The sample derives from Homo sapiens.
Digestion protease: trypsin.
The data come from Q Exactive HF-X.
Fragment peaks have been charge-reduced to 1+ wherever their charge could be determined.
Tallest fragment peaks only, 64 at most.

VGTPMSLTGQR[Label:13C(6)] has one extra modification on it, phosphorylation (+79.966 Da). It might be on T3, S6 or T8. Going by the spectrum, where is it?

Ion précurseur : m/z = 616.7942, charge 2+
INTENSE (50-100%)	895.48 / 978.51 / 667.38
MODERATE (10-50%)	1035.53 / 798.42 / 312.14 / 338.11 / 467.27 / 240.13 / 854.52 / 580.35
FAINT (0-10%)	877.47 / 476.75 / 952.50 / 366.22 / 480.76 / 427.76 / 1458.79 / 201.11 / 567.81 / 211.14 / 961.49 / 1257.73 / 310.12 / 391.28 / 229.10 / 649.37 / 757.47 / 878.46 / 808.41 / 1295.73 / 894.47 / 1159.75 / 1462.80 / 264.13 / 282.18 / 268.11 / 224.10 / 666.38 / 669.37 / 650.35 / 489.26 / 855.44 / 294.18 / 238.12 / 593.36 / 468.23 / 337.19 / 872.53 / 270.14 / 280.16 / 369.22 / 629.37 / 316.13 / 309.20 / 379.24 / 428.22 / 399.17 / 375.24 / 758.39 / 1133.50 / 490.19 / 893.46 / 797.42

VGT[Phospho]PMSLTGQR[Label:13C(6)], modified at T3. Ion(s) y6 at 667.38, y7 at 798.42 and y8 at 895.48: match for T3, no match for S6. The assignment to T3 agrees with y6 at 667.38, y7 at 798.42 and y8 at 895.48, while the assignment to T8 does not.

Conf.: very high, 99%
Annotation:
201.11  int. PM-28
229.10  int. PM
240.13  b3-98
309.20  y2
310.12  a3
316.13  int. PMS
337.19  b4-98
338.11  b3
366.22  y3
467.27  y4
468.23  b5-98
567.81  parent-98(2+)
580.35  y5
649.37  y6-18
650.35  y6-17
667.38  y6
798.42  y7
877.47  y8-18
878.46  y8-17
895.48  y8
978.51  y9-98
1035.53  y10-98
1133.50  y10